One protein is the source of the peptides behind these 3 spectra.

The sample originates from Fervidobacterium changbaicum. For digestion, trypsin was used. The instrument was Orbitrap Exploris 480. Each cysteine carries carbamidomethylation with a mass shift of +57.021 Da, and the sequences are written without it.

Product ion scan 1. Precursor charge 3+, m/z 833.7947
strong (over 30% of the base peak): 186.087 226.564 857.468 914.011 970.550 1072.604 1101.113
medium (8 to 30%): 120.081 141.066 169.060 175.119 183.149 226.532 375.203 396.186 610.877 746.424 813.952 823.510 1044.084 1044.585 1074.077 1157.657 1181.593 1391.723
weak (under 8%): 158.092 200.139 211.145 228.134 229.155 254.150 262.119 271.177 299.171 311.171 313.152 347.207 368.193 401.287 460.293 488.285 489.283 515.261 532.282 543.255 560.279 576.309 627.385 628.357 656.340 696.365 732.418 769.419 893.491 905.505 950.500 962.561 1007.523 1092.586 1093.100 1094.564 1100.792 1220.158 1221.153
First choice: ANLGGFLLSYQDLQRPVPEIIR
Match confidence: 99%
Annotation: 175.12 -> y1, 401.29 -> y3, 627.39 -> y5, 823.51 -> y7, 610.88 -> y10++, 732.42 -> y12++, 813.95 -> y13++, 857.47 -> y14++, 914.01 -> y15++, 970.55 -> y16++, 1044.08 -> y17++, 1072.60 -> y18++, 1101.11 -> y19++, 1157.66 -> y20++, 186.09 -> b2, 299.17 -> b3, 560.28 -> b6, 905.51 -> y15-NH3++, 1092.59 -> y19-NH3++, 169.06 -> b2-NH3, 396.19 -> b5-NH3, 543.26 -> b6-NH3, 656.34 -> b7-NH3, 769.42 -> b8-NH3, 158.09 -> a2, 271.18 -> a3, 200.14 -> NL-CO internal, 228.13 -> NL internal, 262.12 -> GGF internal, 375.20 -> LGGF internal, 120.08 -> immonium F, 1044.59 -> y17++ 13C

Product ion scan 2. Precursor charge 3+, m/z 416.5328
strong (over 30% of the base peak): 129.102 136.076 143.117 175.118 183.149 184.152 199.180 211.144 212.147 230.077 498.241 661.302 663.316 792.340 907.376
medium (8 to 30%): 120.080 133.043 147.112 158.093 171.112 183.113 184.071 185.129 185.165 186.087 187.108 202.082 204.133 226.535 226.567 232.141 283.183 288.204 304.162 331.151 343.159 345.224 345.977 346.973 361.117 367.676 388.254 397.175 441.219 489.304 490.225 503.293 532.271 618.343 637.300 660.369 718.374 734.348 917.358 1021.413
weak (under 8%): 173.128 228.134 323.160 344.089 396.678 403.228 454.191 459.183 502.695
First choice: LINDMYGHER
Match confidence: 99%
Annotation: 175.12 -> y1, 304.16 -> y2, 441.22 -> y3, 498.24 -> y4, 661.30 -> y5, 331.15 -> y5++, 792.34 -> y6, 396.68 -> y6++, 907.38 -> y7, 454.19 -> y7++, 1021.41 -> y8, 158.09 -> y1-NH3, 502.70 -> y8-NH3++, 199.18 -> a2, 343.16 -> IND internal, 361.12 -> NDM internal, 136.08 -> immonium Y

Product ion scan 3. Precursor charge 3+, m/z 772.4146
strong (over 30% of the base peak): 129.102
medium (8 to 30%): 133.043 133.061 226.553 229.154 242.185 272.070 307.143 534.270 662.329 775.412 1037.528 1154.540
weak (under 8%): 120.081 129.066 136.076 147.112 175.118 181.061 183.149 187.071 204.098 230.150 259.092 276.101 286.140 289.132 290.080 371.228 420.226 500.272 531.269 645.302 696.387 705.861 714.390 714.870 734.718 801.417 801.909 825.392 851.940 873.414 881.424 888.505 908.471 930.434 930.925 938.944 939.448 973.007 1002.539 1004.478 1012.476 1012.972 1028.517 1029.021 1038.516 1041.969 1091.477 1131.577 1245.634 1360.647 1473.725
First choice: LKEEITKLDNENLLQNICK
Match confidence: 99%
Annotation: 147.11 -> y1, 307.14 -> y2, 420.23 -> y3, 534.27 -> y4, 662.33 -> y5, 775.41 -> y6, 888.51 -> y7, 1002.54 -> y8, 1131.58 -> y9, 1245.63 -> y10, 1360.65 -> y11, 1473.73 -> y12, 801.42 -> y13++, 851.94 -> y14++, 908.47 -> y15++, 973.01 -> y16++, 1037.53 -> y17++, 734.72 -> y18+++, 242.19 -> b2, 371.23 -> b3, 500.27 -> b4, 129.10 -> y1-H2O, 289.13 -> y2-H2O, 645.30 -> y5-NH3, 1028.52 -> y17-H2O++, 1029.02 -> y17-NH3++, 696.39 -> b6-H2O, 705.86 -> b12-NH3++, 133.04 -> immonium C(cam)

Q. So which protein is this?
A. Diguanylate cyclase (CBS1_03215, A0ABX5QQU9).

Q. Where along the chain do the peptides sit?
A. LKEEITKLDNENLLQNICK (164-182), ANLGGFLLSYQDLQRPVPEIIR (388-409), LINDMYGHER (668-677).

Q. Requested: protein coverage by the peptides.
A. 51 of 774 residues covered (7%).